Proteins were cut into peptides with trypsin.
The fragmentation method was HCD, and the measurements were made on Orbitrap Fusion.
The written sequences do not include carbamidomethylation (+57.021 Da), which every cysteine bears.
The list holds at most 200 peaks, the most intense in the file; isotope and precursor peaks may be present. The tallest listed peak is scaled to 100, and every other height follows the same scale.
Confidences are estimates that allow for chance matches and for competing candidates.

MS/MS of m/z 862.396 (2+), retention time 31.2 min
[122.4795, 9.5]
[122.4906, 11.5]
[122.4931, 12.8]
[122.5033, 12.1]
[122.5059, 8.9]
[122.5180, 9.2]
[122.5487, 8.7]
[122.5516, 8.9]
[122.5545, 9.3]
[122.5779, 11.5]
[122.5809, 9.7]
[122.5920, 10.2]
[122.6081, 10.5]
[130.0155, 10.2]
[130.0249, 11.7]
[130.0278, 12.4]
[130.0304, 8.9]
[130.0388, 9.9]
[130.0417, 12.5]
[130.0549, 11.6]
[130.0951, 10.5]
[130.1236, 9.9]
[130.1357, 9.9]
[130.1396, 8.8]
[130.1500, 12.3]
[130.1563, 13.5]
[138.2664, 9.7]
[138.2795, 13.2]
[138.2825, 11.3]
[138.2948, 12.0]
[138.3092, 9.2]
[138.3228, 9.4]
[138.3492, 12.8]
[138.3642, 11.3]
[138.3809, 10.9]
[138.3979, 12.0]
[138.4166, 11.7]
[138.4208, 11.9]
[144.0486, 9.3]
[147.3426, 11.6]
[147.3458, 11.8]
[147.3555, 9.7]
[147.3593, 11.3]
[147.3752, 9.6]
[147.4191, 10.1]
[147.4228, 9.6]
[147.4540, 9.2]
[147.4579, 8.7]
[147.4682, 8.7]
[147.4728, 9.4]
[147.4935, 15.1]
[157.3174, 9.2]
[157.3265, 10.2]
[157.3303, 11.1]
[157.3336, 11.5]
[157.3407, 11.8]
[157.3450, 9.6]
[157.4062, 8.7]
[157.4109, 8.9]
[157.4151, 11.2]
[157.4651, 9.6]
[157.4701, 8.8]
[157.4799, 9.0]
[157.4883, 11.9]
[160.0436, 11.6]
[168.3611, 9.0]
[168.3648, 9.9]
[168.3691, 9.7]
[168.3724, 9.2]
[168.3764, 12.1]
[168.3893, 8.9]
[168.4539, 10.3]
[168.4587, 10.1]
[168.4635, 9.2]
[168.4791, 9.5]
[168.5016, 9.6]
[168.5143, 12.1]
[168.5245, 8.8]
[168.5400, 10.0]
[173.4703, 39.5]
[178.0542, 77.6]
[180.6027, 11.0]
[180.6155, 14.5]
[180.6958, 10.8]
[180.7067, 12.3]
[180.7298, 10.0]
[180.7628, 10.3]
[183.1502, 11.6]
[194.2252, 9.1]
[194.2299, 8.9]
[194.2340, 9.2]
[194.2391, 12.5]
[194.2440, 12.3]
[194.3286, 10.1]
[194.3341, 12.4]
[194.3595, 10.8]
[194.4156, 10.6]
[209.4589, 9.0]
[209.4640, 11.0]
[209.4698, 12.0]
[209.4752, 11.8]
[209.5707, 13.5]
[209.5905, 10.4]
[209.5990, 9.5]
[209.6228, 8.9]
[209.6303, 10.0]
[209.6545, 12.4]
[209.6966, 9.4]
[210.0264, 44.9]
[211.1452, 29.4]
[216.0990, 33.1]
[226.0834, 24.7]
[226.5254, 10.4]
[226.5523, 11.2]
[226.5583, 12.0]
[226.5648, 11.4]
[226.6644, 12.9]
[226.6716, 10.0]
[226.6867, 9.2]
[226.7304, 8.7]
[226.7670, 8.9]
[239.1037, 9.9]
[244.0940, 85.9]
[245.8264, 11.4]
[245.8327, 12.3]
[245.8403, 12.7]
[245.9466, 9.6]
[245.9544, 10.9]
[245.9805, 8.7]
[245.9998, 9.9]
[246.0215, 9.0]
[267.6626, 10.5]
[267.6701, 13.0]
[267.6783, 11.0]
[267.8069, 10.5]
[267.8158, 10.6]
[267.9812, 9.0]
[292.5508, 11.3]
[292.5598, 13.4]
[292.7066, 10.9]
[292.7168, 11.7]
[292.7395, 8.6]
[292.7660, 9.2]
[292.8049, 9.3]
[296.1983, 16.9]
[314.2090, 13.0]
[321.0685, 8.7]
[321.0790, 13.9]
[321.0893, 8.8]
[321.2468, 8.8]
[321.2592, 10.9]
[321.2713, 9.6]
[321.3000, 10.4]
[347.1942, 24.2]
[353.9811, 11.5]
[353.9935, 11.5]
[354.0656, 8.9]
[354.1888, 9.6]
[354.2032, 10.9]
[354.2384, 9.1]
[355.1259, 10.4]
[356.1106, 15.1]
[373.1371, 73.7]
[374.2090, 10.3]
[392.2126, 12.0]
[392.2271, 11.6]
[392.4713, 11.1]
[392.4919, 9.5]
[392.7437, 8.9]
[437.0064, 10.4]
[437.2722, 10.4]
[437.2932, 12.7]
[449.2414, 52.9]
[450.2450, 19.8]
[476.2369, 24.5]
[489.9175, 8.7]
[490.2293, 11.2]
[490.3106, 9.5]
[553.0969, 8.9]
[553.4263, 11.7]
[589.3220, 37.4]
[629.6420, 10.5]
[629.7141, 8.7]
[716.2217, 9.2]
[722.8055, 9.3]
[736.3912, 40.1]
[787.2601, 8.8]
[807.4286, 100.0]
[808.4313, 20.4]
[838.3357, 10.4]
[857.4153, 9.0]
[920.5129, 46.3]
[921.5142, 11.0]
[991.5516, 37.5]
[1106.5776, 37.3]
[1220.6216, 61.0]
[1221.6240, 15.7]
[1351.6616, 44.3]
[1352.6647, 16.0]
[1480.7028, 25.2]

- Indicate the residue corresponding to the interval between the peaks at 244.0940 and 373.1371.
  The difference is 129.0431, which corresponds to glutamate (E), residue mass 129.0426.

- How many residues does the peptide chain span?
  Number of residues: 15.

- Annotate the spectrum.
  y3 (347.1942) | y4 (476.2369) | y5 (589.3220) | y6 (736.3912) | y7 (807.4286) | y8 (920.5129) | y9 (991.5516) | y10 (1106.5776) | y11 (1220.6216) | y12 (1351.6616) | y13 (1480.7028) | b2 (244.0940) | b3 (373.1371) | b2-H2O (226.0834) | b3-H2O (355.1259) | b3-NH3 (356.1106) | b6-NH3 (716.2217) | b7-NH3 (787.2601) | a2 (216.0990) | y7 iso1 (808.4313) | y8 iso1 (921.5142) | y11 iso1 (1221.6240) | y12 iso1 (1352.6647)

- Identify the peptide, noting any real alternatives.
  NEEMNDAIAFLEAEK - 0.99

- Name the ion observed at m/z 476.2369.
  m/z 476.2369 is identified as y4, representing the last 4 residues (EAEK), charge 1+.

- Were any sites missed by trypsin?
  It has none.